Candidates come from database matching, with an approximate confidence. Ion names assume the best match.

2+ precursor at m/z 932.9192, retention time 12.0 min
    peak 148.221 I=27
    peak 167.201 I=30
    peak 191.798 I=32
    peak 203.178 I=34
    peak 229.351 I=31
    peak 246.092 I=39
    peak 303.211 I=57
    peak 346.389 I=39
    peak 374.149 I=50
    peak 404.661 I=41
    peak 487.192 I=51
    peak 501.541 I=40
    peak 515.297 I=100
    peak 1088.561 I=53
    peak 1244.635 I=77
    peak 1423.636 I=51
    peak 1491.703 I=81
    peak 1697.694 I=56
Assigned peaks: 246.092: b2 | 303.211: y2 | 374.149: b3 | 515.297: y4 | 1088.561: y9 | 1244.635: y11 | 1491.703: y13
Putative peptide: NMQSC(cam)GVESTQQPDRK, strong
Calculated mass: 1863.8203 Da | Error: +1.9 ppm | Bond coverage: 6 of 15

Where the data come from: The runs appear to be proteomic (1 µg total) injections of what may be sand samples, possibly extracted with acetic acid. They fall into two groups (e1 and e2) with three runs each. Proteolytic enzyme: trypsin. Fragmentation technique: HCD.